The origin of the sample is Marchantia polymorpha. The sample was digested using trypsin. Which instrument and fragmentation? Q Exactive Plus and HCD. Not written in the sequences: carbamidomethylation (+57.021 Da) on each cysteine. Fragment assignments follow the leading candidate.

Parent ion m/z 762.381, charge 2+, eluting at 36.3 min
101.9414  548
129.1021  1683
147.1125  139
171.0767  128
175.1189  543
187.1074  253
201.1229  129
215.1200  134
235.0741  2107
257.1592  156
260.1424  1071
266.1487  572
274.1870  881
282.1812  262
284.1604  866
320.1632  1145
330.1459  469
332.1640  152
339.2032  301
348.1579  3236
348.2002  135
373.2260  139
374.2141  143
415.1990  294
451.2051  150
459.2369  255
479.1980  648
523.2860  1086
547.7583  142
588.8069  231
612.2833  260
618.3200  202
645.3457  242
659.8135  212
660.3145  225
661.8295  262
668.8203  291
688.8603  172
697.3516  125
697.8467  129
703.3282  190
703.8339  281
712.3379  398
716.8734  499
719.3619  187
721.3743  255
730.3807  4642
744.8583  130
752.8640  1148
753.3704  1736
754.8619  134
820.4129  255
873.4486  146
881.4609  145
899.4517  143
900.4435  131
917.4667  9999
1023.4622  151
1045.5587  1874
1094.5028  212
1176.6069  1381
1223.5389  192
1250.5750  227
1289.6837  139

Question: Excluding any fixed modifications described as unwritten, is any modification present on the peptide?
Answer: Yes. To report: oxidation on M1.

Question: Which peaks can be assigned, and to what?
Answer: 175.1189 [y1+], 274.1870 [y2+], 618.3200 [y5+], 719.3619 [y6+], 820.4129 [y7+], 917.4667 [y8+], 459.2369 [y8++], 1045.5587 [y9+], 523.2860 [y9++], 1176.6069 [y10+], 588.8069 [y10++], 1289.6837 [y11+], 645.3457 [y11++], 688.8603 [y12++], 235.0741 [b2+], 348.1579 [b3+], 479.1980 [b4+], 1250.5750 [b11+], 257.1592 [y2-NH3+], 899.4517 [y8-H2O+], 900.4435 [y8-NH3+], 171.0767 [b2-CH4SO+], 284.1604 [b3-CH4SO+], 330.1459 [b3-H2O+], 415.1990 [b4-CH4SO+], 320.1632 [a3+], 451.2051 [a4+], 730.3807 [prec-CH4SO++], 753.3704 [prec-H2O++], 201.1229 [internal SL], 260.1424 [internal MK], 332.1640 [internal SLM], 373.2260 [internal LMK]

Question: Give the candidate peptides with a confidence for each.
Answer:
- M(+15.99)SLMKPTTNTEVR - 99%

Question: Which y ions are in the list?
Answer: y1, y2, y5, y6, y7, y8, y9, y10, y11 and y12.

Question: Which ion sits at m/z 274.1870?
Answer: The ion observed at m/z 274.1870 is y2+. It represents the last 2 residues (VR), charge 1+.

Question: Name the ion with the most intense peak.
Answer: Identity of m/z 917.4667: y8+ - the last 8 residues (PTTNTEVR), charge 1+.

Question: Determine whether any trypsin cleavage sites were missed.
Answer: None.